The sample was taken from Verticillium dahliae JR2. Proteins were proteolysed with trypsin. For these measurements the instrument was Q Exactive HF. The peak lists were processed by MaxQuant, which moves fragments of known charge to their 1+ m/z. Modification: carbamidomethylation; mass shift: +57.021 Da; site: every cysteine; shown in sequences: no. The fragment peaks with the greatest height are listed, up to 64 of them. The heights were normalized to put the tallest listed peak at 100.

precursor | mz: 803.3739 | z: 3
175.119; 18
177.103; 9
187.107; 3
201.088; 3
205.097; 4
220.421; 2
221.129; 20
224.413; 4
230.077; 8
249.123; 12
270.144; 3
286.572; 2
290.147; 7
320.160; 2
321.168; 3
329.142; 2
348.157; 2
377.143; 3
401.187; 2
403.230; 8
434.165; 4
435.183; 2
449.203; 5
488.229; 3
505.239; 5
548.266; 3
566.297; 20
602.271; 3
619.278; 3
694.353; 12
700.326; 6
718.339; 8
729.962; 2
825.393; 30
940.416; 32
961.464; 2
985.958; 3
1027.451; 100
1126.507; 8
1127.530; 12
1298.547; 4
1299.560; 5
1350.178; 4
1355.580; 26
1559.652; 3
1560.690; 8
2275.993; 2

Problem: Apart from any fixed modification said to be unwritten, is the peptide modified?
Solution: No reportable modification.

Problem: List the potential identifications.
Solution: TFAESTVIGFGGDVSDMQYLDR
Estimated confidence: 99%

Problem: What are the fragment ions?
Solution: 175.119: y1, 290.147: y2, 403.230: y3, 566.297: y4, 694.353: y5, 825.393: y6, 940.416: y7, 1027.451: y8, 1126.507: y9, 1298.547: y11, 1355.580: y12, 249.123: b2, 320.160: b3, 449.203: b4, 619.278: b6-H2O, 718.339: b7-H2O, 221.129: a2, 177.103: internal GF-CO, 187.107: internal VS, 201.088: internal AE, 205.097: internal GF, 230.077: internal GGD, 329.142: internal GGDV, 348.157: internal FAE, 377.143: internal FGGD, 1299.560: y11+i

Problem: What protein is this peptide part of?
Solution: Proteasome subunit beta (BJF96_g2146, A0A2J8CBR0), residues 76 to 97.